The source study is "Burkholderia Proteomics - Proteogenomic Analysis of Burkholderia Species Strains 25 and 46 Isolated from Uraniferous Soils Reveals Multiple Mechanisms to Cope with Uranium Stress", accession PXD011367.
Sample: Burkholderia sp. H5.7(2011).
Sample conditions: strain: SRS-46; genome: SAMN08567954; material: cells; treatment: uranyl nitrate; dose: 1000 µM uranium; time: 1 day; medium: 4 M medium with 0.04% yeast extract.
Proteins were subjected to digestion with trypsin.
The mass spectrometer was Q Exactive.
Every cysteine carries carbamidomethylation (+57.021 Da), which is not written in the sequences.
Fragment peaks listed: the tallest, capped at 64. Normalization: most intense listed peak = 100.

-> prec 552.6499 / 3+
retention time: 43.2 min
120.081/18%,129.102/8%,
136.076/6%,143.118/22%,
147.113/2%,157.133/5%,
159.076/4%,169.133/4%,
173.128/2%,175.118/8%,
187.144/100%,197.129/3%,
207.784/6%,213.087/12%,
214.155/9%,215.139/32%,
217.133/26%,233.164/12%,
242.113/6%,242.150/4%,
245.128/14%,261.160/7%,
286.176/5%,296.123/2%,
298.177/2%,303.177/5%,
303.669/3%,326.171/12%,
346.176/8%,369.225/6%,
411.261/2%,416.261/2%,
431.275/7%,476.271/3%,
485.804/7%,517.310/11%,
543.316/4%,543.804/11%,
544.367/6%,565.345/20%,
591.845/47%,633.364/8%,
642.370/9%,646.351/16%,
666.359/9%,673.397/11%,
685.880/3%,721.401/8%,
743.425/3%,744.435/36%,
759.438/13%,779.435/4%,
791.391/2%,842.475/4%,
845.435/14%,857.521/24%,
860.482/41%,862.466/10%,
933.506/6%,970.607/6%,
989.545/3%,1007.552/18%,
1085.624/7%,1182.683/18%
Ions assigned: {"y1": 175.118, "y3": 303.177, "y4": 431.275, "y6": 673.397, "y7": 744.435, "y8": 857.521, "y9": 970.607, "y9 2+": 485.804, "y10": 1085.624, "y10 2+": 543.316, "y11": 1182.683, "y11 2+": 591.845, "y12 2+": 642.370, "y13 2+": 685.880, "y14 2+": 721.401, "b2": 215.139, "b3": 286.176, "y12-H2O 2+": 633.364, "b2-H2O": 197.129, "a2": 187.144, "int AS": 159.076, "int PD": 213.087, "int PDI": 326.171}
Interpretation: TLASTPDIIAELKAGR
Probability correct: 0.99
Modified residues: none
Monoisotopic mass: 1654.9254 Da
Mass error: +1.5 ppm
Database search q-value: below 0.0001
Protein match: 3,4-dihydroxy-2-butanone 4-phosphate synthase (ribB, A0A1R1J461)
Position in protein: 2-17
Measured neutral mass: 1654.928 Da